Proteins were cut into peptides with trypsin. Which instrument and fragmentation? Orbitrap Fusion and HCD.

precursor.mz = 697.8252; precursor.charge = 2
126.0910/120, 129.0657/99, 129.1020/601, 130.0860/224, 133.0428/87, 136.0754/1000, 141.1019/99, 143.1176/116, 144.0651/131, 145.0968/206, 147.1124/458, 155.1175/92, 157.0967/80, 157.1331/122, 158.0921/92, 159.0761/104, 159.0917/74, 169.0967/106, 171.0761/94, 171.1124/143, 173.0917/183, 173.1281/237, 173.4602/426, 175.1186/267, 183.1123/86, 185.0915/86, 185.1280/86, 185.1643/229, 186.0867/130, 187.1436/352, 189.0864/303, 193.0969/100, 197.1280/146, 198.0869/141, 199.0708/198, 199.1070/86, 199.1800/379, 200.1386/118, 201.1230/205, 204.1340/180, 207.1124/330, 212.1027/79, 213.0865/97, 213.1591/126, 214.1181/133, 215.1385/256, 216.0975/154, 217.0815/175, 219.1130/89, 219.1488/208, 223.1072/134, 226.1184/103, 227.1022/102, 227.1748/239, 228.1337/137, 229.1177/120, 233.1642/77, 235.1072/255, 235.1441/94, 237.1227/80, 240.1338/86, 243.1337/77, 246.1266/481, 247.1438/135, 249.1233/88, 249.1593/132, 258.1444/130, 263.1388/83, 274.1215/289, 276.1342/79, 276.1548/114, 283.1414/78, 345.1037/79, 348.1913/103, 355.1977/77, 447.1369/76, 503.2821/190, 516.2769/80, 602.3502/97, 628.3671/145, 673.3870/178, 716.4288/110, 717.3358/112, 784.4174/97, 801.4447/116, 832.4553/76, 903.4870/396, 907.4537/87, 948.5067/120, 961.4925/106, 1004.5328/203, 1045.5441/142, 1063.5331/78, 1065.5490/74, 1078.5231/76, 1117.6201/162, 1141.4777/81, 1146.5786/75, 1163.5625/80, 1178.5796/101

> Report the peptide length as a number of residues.
It has 12 residues.

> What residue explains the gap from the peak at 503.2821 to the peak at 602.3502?
gap=99.0681; residue=valine (V); residue mass=99.0684

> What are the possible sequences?
1. DTDDFQAVNIEK 0.99

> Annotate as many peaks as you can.
129.10 -> y1-H2O | 130.09 -> y1-NH3 | 147.11 -> y1 | 189.09 -> a2 | 199.07 -> b2-H2O | 217.08 -> b2 | 258.14 -> y2-H2O | 276.15 -> y2 | 447.14 -> b4 | 503.28 -> y4 | 602.35 -> y5 | 673.39 -> y6 | 784.42 -> y7-NH3 | 801.44 -> y7 | 948.51 -> y8 | 1063.53 -> y9

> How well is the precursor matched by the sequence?
A theoretical m/z of 697.8253 puts the error at -0.2 ppm.